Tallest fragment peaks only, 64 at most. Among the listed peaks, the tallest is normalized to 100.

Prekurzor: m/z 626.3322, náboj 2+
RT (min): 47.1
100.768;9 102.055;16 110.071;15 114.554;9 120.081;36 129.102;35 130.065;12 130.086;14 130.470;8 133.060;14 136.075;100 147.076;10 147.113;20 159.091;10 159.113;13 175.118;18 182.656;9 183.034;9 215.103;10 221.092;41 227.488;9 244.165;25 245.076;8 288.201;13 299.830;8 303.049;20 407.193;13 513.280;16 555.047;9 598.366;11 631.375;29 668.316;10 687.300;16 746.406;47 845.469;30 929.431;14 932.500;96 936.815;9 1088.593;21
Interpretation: YGVSVDTIELR, very strong
Modifications: none
Molecular formula: C55H90N14O19
Calculated mass: 1250.6507 Da
Matched intensity: 53%
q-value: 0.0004
From protein: Elongation factor G-like protein (Rv0120c, P9WNM9)
Protein positions: 491-501
Organism: Mycobacterium tuberculosis
Observed mass: 1250.650 Da
Assigned peaks: imm(Y) = 136.075 | y8 = 932.500 | y6 = 746.406 | b2 = 221.092 | y7 = 845.469 | y5 = 631.375 | y10 = 1088.593 | y1 = 175.118 | imm(E) = 102.055 | b4 = 407.193 | y2 = 288.201 | internal-VD = 215.103

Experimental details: Species in the dataset: Homo sapiens and Mycobacterium tuberculosis H37Rv. The sample: material: exhaled breath condensate; extract: total protein, trypsin digest. Digestion enzyme: trypsin. Tandem mass spectra were obtained on Q Exactive HF-X.